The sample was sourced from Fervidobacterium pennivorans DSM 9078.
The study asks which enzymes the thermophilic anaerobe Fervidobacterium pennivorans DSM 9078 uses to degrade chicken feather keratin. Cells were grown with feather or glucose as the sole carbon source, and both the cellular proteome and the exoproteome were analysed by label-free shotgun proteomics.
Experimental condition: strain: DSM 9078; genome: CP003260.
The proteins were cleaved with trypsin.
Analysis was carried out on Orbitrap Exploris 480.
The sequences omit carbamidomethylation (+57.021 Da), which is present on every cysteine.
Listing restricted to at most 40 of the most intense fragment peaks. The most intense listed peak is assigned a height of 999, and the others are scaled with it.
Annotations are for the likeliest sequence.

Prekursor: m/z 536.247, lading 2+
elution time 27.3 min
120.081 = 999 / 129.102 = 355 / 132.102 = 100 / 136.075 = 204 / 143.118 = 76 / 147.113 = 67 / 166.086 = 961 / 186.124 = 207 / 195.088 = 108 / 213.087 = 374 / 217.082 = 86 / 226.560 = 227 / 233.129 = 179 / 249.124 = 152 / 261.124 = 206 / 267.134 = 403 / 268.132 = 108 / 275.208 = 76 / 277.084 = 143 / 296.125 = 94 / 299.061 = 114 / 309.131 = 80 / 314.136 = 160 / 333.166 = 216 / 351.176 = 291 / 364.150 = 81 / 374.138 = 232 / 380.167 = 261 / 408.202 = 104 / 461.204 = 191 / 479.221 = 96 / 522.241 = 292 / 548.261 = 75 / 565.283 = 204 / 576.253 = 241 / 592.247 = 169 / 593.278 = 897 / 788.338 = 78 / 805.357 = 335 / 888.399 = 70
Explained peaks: 166.086 [y1]; 267.134 [y2]; 351.176 [b3]; 408.202 [b4]; 522.241 [b5]; 593.278 [b6]; 805.357 [b8]; 249.124 [y2-H2O]; 364.150 [y3-H2O]; 461.204 [y4-H2O]; 333.166 [b3-H2O]; 576.253 [b6-NH3]; 788.338 [b8-NH3]; 888.399 [b9-H2O]; 186.124 [a2]; 565.283 [a6]; 195.088 [HG internal]; 213.087 [PD internal]; 217.082 [DT internal]; 296.125 [PDT-H2O internal]; 309.131 [HGN internal]; 314.136 [PDT internal]; 380.167 [HGNA internal]; 120.081 [imm F]
Leading candidate: NVHGNAPDTF (99%)
Modified residues: none; Backbone bonds with an ion: 6 of 9; Species: Fervidobacterium pennivorans; Neutral mass: 1070.479 Da; Order not fixed by the main ion series: N1-H3, P7-D8